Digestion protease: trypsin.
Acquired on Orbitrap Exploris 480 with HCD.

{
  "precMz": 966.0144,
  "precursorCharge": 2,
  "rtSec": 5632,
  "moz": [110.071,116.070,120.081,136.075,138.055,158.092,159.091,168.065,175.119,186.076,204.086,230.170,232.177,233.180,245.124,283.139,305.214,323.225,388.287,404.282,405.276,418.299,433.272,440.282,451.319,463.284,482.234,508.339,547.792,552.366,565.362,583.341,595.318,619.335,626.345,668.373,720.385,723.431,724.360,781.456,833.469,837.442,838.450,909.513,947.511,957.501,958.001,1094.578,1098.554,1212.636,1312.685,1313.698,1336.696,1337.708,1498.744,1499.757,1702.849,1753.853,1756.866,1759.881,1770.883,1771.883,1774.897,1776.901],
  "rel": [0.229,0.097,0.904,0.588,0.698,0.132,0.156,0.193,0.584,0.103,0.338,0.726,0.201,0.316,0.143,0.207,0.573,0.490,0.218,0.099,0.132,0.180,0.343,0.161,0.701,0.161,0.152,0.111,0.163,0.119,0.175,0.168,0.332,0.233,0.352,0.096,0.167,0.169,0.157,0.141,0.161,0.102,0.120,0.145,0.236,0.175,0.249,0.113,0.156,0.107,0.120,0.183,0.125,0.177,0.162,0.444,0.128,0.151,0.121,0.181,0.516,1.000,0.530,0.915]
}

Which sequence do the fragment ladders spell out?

A precursor at m/z 966.0144 with charge 2+ means a neutral mass of 1930.014 Da.

In the y series, reading runs from the C-terminus and begins at water plus a proton (19.018):
y1 175.119: +156.101 = R
y? 482.234: +307.115 = possibly C(+57.02) + F
y? 595.318: +113.084 = L/I
y? 724.360: +129.042 = E
y? 837.442: +113.082 = L/I
y? 1098.554: +261.112 = possibly F + N
y? 1312.685: +214.131 = possibly L/I + T
y? 1498.744: +186.059 = possibly A + D, or E + G
Gap from the last y ion to MH+: 432.28 = Q with the terminal +304.21

b series, read from the N-terminus, starting from a proton (1.007):
b1 433.272: +432.265 = Q with the terminal +304.21
b? 619.335: +186.063 = possibly W, or A + D, or E + G
b? 720.385: +101.050 = T
b? 833.469: +113.084 = L/I
b? 947.511: +114.042 = N
b? 1094.578: +147.067 = F
b? 1336.696: +242.118 = possibly E + L/I, or N + Q

So far the sequence reads [TMTpro]-Q{186.063}TLNFLEL{307.115}R, with masses in place of the unread parts. L is written for L/I.

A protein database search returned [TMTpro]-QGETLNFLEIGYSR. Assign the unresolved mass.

GE accounts for the 186.063 gap (calc. 186.064).
GYS accounts for the 307.115 gap (calc. 307.117).
The whole peptide comes to 1930.012 Da, against 1930.014 measured.

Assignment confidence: 99%
Fragment ions: y(1) (175.119), y(4) (482.234), y(5) (595.318), y(6) (724.360), y(7) (837.442), y(9) (1098.554), y(11) (1312.685), y(13) (1498.744), b(1) (433.272), b(3) (619.335), b(4) (720.385), b(5) (833.469), b(6) (947.511), b(7) (1094.578), b(9) (1336.696), y(1)-17 (158.092), y(2)-17 (245.124), a(1) (405.276), precursor-17^2 (957.501), immonium F (120.081), immonium Y (136.075), whole tag (305.214), precursor-17^2 M+1 (958.001), y(11) M+1 (1313.698), b(9) M+1 (1337.708)